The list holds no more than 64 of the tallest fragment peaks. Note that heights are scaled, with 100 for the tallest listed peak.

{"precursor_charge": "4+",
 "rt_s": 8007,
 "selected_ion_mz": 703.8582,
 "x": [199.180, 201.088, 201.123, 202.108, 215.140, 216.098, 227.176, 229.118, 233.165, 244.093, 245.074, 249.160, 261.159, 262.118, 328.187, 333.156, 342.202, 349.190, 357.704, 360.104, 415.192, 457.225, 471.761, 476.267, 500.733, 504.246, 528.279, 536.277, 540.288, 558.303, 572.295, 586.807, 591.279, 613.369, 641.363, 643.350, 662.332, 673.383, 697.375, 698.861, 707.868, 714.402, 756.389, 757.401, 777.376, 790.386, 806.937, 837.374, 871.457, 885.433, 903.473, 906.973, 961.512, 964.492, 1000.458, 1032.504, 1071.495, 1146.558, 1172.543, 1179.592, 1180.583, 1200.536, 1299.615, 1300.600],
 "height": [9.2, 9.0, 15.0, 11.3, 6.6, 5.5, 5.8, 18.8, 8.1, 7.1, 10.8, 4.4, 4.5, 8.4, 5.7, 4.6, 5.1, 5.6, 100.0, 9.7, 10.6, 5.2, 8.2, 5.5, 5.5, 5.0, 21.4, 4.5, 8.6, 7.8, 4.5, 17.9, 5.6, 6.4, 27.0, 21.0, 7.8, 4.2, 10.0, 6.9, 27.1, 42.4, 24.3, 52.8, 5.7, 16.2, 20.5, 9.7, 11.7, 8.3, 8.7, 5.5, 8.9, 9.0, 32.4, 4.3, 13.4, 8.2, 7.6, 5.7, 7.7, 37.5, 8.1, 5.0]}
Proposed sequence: REEIIDEDAEVVELTELDPQASRR (confidence 0.99)
Modified residues: none; Elemental formula: C117H194N34O46; Precursor mass error: +5.3 ppm; Protein's organism: Caenorhabditis elegans
Identified fragments: 714.402 (y6+); 357.704 (y6++); 471.761 (y8++ +LD); 536.277 (y9++ +E); 586.807 (y10++ +T); 643.350 (y11++ +L); 707.868 (y12++ +E); 757.401 (y13++ +V); 806.937 (y14++ +V); 871.457 (y15++ +E); 906.973 (y16++ +A); 964.492 (y17++ +D); 415.192 (b3+ +REE); 528.279 (b4+ +I); 641.363 (b5+ +I); 756.389 (b6+ +D); 885.433 (b7+ +E); 1000.458 (b8+ +D); 500.733 (b8++); 1071.495 (b9+ +A); 1200.536 (b10+ +E); 1299.615 (b11+ +V); 697.375 (y6-NH3+); 349.190 (y6-NH3++); 698.861 (y12-H2O++); 613.369 (a5+); 1172.543 (a10+); 199.180 (internal-II-CO); 201.088 (internal-AE); 201.123 (internal-ID-CO); 215.140 (internal-LT); 227.176 (internal-II); 229.118 (internal-ID); 328.187 (internal-EVV); 342.202 (internal-IID); 360.104 (internal-DED); 540.288 (internal-PQASR)

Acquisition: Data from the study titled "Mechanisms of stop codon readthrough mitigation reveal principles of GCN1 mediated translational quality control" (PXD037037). The study covers Caenorhabditis elegans and Homo sapiens. The peptides come from proteins digested with trypsin. Instrument = Q Exactive HF; fragmentation = HCD.